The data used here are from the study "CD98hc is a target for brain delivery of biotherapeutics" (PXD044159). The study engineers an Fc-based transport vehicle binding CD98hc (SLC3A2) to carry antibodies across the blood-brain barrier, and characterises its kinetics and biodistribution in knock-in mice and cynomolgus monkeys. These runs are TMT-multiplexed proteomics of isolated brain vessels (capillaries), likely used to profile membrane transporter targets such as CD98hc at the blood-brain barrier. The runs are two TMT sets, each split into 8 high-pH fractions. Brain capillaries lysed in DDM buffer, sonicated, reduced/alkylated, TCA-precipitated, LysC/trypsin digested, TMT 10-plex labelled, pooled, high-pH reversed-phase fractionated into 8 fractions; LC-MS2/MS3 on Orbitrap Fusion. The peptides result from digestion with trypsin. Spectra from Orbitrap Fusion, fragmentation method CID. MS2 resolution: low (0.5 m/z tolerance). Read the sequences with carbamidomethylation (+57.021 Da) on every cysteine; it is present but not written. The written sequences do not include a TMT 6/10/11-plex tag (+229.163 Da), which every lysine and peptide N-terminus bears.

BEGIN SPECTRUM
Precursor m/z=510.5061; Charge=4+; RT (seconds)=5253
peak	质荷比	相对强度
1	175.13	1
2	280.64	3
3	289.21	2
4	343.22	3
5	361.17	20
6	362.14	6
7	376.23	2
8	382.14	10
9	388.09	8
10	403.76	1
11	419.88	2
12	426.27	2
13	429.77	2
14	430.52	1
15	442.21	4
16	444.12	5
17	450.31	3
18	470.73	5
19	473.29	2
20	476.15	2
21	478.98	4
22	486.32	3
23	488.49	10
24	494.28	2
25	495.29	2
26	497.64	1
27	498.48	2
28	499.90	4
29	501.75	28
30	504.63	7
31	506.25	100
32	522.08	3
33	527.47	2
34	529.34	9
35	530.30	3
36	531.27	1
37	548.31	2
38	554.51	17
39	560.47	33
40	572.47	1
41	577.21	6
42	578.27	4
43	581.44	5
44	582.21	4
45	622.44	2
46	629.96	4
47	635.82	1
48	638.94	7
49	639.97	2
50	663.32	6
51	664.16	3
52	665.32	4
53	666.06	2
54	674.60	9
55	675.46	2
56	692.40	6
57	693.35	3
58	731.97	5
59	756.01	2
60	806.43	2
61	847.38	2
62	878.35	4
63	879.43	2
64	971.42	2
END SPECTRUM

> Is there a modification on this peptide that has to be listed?
No, there is none to report.

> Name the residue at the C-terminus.
Arginine, R.

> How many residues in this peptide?
14 residues long.

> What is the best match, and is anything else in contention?
IVSYADHFYHTDWR (almost certain, 99%)

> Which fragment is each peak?
* 506.25 = prec-H2O++++
* 560.47 = b12+++
* 361.17 = y2
* 554.51 = b12-H2O+++
* 488.49 = b10+++
* 674.60 = y10++
* 529.34 = b3
* 388.09 = y8+++
* 638.94 = y9++
* 692.40 = b4
* 663.32 = b9++
* 362.14 = y2 13C
* 577.21 = y4
* 581.44 = y8++
* 731.97 = b10++
* 665.32 = y10-H2O++
* 442.21 = b2
* 693.35 = b4 13C
* 343.22 = b1
* 530.30 = b3 13C
* 476.15 = y3
* 756.01 = y11++

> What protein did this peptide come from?
Nidogen-2 (NID2, Q14112), residues 1321 to 1334.

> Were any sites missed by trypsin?
There are none.

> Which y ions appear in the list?
y2, y3, y4, y8, y9, y10 and y11.

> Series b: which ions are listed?
b1, b2, b3, b4, b9, b10 and b12.